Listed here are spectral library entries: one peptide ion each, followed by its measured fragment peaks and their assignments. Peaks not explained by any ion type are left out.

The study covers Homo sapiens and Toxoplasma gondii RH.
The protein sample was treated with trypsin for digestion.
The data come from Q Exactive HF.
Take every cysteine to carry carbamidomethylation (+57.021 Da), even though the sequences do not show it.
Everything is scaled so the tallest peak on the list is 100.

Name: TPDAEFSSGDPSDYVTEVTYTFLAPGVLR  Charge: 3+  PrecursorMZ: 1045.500
m/z 1237.699 I 100 y11,
m/z 1007.396 I 74 b10,
m/z 1306.510 I 63 b13,
m/z 1136.644 I 53 y10,
m/z 541.346 I 48 y5,
m/z 973.587 I 47 y9,
m/z 1336.750 I 44 y12,
m/z 872.535 I 39 y8,
m/z 612.383 I 38 y6,
m/z 725.468 I 32 y7,
m/z 661.284 I 9 b6,
m/z 514.216 I 7 b5,
m/z 835.343 I 6 b8,
m/z 524.324 I 4 y5-NH3,
m/z 496.208 I 4 b5-H2O,
m/z 136.076 I 4 imm. Y,
m/z 300.122 I 3 int(DPS),
m/z 385.175 I 3 b4,
m/z 254.150 I 2 int(PGV),
m/z 175.120 I 2 y1,
m/z 120.081 I 2 imm. F,
m/z 201.124 I 1 int(VT),
m/z 282.108 I 1 int(DPS-H2O),
m/z 231.097 I 1 int(TE)
Estimated confidence: confident, 99%

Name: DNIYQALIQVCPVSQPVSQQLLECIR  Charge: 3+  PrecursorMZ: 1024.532
m/z 1342.723 I 100 y11,
m/z 1146.594 I 29 y9,
m/z 1557.796 I 19 y13,
m/z 931.497 I 15 b8,
m/z 1059.545 I 11 b9,
m/z 818.411 I 10 b7,
m/z 705.320 I 9 b6,
m/z 803.436 I 8 y6,
m/z 690.362 I 6 y5,
m/z 801.381 I 5 b7-NH3,
m/z 1042.531 I 4 b9-NH3,
m/z 577.280 I 3 y4,
m/z 671.861 I 3 y11²⁺,
m/z 343.162 I 3 b3,
m/z 448.232 I 3 y3,
m/z 914.471 I 2 b8-NH3,
m/z 688.295 I 2 b6-NH3,
m/z 230.078 I 2 b2,
m/z 357.159 I 2 int(VCP),
m/z 412.217 I 1 int(PVSQ)
Estimated confidence: confident, 99%

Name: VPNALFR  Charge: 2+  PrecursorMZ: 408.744
m/z 620.353 I 100 y5,
m/z 603.328 I 47 y5-NH3,
m/z 717.404 I 46 y6,
m/z 120.081 I 43 imm. F,
m/z 506.309 I 38 y4,
m/z 175.119 I 26 y1,
m/z 359.206 I 16 y6²⁺,
m/z 435.270 I 10 y3,
m/z 322.189 I 7 y2,
m/z 197.129 I 6 b2
Estimated confidence: fairly confident, 90%

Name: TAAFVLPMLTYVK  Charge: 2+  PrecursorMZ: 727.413
m/z 851.470 I 100 y7,
m/z 964.559 I 54 y8,
m/z 1063.611 I 37 y9,
m/z 244.130 I 13 b3,
m/z 510.292 I 11 y4,
m/z 606.296 I 10 int(PMLTY),
m/z 173.092 I 9 b2,
m/z 342.184 I 8 int(LPM),
m/z 120.081 I 8 imm. F,
m/z 391.199 I 8 b4,
m/z 623.370 I 7 y5,
m/z 363.203 I 6 a4,
m/z 443.232 I 5 int(PMLT),
m/z 318.180 I 5 int(AFV),
m/z 373.188 I 4 b4-H2O,
m/z 585.346 I 4 b6-H2O,
m/z 145.098 I 3 a2,
m/z 136.076 I 3 imm. Y,
m/z 409.244 I 3 y3,
m/z 147.113 I 3 y1,
m/z 129.103 I 3 y1-H2O,
m/z 229.101 I 3 int(PM),
m/z 490.272 I 3 b5,
m/z 226.119 I 2 b3-H2O,
m/z 247.144 I 2 int(FV),
m/z 265.120 I 2 int(TY),
m/z 310.213 I 1 int(VLP)
Estimated confidence: confident, 99%

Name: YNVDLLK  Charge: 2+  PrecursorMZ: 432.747
m/z 701.419 I 100 y6,
m/z 684.391 I 80 y6-NH3,
m/z 136.076 I 63 imm. Y,
m/z 587.376 I 47 y5,
m/z 488.308 I 45 y4,
m/z 260.197 I 27 y2,
m/z 329.147 I 22 int(NVD),
m/z 373.282 I 21 y3,
m/z 328.188 I 21 int(VDL),
m/z 442.230 I 17 int(NVDL),
m/z 129.103 I 14 y1-H2O,
m/z 278.114 I 11 b2,
m/z 130.087 I 11 y1-NH3,
m/z 475.186 I 8 b4-NH3,
m/z 342.209 I 7 y6-H2O²⁺
Estimated confidence: confident, 99%